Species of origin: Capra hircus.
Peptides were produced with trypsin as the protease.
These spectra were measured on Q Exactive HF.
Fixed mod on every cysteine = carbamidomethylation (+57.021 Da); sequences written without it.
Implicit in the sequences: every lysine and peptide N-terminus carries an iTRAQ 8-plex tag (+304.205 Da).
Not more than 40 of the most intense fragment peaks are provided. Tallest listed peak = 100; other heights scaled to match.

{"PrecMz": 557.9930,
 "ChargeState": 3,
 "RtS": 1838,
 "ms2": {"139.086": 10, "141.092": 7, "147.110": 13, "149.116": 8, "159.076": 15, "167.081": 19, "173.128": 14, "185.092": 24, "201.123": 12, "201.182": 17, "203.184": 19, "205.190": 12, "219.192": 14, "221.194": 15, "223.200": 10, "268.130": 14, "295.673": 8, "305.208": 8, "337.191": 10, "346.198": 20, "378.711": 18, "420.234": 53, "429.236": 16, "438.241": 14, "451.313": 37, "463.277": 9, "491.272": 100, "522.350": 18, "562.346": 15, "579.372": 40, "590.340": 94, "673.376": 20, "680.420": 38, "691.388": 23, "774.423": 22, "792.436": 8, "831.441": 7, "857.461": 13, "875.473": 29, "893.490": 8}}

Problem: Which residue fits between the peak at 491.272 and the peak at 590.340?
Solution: For a gap of 99.068, the match is valine (V), with residue mass 99.068.

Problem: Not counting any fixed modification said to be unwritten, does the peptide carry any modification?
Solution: None to report.

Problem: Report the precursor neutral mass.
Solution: With 1.00728 as the proton mass, (m/z − 1.00728) × 3 = 1670.957 Da.

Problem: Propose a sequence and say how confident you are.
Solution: DAVTTTVTGAK [0.99]

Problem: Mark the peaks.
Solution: TG internal (159.08), VT-CO internal (173.13), VT internal (201.12), whole tag (305.21), b_1 (420.23), y_1 (451.31), a_2 (463.28), b_2 (491.27), y_2 (522.35), a_3 (562.35), y_3 (579.37), b_3 (590.34), b_4-H2O (673.38), y_4 (680.42), b_4 (691.39), b_5-H2O (774.42), b_5 (792.44), b_6-H2O (875.47), b_6 (893.49)

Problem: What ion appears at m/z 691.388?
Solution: Identity of m/z 691.388: b_4 - the first 4 residues (DAVT), charge 1+.

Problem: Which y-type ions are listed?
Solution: y1, y2, y3 and y4.

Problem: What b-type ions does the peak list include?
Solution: b1, b2, b3, b4, b5 and b6.

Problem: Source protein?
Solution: Perilipin (PLIN2, A0A8C2NS03), residues 149 to 159; it is shared, with other genes numbering 2.